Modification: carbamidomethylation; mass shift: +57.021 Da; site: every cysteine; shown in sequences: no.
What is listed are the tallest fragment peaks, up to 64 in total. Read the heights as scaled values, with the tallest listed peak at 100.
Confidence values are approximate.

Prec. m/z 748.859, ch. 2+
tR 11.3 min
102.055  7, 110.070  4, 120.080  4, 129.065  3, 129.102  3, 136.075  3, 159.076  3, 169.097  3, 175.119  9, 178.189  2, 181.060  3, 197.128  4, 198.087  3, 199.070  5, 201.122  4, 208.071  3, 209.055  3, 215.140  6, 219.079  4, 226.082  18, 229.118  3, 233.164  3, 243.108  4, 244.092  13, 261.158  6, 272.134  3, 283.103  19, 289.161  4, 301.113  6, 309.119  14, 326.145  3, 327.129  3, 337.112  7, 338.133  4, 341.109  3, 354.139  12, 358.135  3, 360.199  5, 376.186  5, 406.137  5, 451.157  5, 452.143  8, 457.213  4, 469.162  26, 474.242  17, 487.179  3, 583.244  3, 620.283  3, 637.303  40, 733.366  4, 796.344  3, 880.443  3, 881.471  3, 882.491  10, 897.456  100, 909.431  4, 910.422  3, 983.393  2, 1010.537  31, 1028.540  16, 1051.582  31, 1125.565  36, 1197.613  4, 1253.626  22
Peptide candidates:
1. ENGADIFLYNANR - 0.99
PTMs: none | Explained intensity: 70% | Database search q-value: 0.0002 | Stretches of unproven order: E1-N2, F7-L8
Peak labels: 897.456 (y7) | 637.303 (y5) | 1125.565 (y9) | 1010.537 (y8) | 469.162 (b5-H2O) | 1253.626 (y11) | 283.103 (b3-H2O) | 226.082 (b2-H2O) | 474.242 (y4) | 244.092 (b2) | 354.139 (b4-H2O) | 175.119 (y1) | 102.055 (a1) | 261.158 (int. IF) | 301.113 (b3) | 360.199 (y3) | 376.186 (int. DIF) | 120.080 (immonium F) | 243.108 (int. NGA) | 201.122 (int. DI-CO) | 733.366 (y6-NH3) | 457.213 (y4-NH3) | 289.161 (y2) | 229.118 (int. DI) | 233.164 (int. IF-CO) | 487.179 (b5) | 358.135 (int. NGAD) | 272.134 (y2-NH3) | 129.065 (int. GA) | 136.075 (immonium Y) | 620.283 (y5-NH3)

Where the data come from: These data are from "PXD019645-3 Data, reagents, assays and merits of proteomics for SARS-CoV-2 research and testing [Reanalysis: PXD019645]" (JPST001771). The sample: material: cells. enzyme=trypsin. The mass spectrometer was Orbitrap Fusion Lumos.